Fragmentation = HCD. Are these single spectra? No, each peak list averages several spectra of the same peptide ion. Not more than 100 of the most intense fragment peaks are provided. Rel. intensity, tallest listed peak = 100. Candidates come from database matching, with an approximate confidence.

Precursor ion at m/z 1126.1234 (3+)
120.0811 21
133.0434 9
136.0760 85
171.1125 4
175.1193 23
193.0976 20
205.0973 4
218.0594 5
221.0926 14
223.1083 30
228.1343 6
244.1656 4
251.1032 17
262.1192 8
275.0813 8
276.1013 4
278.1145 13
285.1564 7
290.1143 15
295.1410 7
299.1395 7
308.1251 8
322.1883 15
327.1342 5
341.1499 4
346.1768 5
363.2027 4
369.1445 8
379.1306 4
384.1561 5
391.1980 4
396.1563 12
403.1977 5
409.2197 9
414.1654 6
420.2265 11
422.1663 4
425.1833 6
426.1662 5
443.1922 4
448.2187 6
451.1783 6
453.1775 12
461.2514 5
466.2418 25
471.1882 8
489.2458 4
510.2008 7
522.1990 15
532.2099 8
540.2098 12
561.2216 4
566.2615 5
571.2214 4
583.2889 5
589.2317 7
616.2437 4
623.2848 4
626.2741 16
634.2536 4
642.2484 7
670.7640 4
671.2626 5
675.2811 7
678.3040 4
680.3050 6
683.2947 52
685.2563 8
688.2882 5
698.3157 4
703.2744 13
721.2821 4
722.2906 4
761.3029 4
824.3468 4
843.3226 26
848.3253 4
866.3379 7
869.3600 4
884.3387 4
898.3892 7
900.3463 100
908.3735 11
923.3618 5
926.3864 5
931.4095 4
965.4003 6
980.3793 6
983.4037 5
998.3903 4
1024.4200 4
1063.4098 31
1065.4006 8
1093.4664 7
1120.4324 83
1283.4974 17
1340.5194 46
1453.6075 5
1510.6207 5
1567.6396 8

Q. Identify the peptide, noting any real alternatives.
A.
* SYYGSYYGGLGYGC(cam)GGFGGLGYGYGC(cam)GC(cam)GSFR: firm

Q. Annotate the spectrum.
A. 120.0811 is imm F, 133.0434 is imm C(cam), 136.0760 is imm Y, 171.1125 is internal GL, 175.1193 is y1, 193.0976 is internal YG-CO, 205.0973 is internal GF, 218.0594 is internal GC(cam), 221.0926 is internal YG, 223.1083 is a2, 228.1343 is internal GGL, 251.1032 is b2, 262.1192 is internal GGF, 275.0813 is internal GC(cam)G, 278.1145 is internal YGG, 285.1564 is internal GGLG, 290.1143 is internal YGS-H2O, 299.1395 is internal YY-CO, 308.1251 is internal YGS, 322.1883 is y2, 327.1342 is internal YY, 384.1561 is internal YYG, 391.1980 is internal YGGL, 396.1563 is b3-H2O, 409.2197 is y3, 414.1654 is b3, 422.1663 is y7++, 443.1922 is a4, 453.1775 is b4-H2O, 466.2418 is y4, 471.1882 is b4, 532.2099 is y9++, 540.2098 is b5-H2O, 626.2741 is y5, 642.2484 is y11++, 670.7640 is y12++, 671.2626 is y12++ isotope, 683.2947 is y6, 703.2744 is b6-H2O, 721.2821 is b6, 843.3226 is y7, 866.3379 is b7-H2O, 900.3463 is y8, 923.3618 is b8-H2O, 980.3793 is b9-H2O, 998.3903 is b9, 1063.4098 is y9, 1093.4664 is b10-H2O, 1120.4324 is y10, 1283.4974 is y11, 1340.5194 is y12, 1453.6075 is y13, 1510.6207 is y14, 1567.6396 is y15

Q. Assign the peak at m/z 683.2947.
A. Peak m/z 683.2947 -> y6: the last 6 residues (GCGSFR), charge 1+.